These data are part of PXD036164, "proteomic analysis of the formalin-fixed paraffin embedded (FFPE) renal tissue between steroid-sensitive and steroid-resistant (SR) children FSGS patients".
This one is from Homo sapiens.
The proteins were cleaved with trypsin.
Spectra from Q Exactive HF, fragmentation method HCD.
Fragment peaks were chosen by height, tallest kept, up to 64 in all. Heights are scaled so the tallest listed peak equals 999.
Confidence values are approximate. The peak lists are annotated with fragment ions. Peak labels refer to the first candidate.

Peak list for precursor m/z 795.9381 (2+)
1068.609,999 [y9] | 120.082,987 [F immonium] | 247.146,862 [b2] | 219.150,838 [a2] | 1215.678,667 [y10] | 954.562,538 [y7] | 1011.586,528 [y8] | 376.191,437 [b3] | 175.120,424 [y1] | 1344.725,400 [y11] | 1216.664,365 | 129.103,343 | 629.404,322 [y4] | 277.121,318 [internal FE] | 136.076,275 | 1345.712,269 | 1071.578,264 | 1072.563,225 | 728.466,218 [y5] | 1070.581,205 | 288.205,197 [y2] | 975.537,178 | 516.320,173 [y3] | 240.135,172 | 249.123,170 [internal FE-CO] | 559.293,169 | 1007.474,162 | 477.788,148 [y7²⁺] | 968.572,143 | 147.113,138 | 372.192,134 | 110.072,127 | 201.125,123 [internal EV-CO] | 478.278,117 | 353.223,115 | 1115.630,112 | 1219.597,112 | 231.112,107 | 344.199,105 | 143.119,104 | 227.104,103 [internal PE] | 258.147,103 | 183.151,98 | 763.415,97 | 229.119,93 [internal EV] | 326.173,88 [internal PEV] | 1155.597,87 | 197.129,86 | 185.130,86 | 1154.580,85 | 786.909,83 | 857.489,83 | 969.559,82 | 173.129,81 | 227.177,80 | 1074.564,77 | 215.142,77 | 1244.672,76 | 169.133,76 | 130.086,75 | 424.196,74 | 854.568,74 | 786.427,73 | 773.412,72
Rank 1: VFEFGGPEVLK[Succinyl]LR
Posterior probability: 0.90
PTMs: succinylation on K11 | Calculated monoisotopic mass: 1589.8453 Da | Precursor error: +10.2 ppm | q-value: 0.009 | Protein: Quinone oxidoreductase (CRYZ, Q08257) | Residues: 13-25 | Observed mass: 1589.862 Da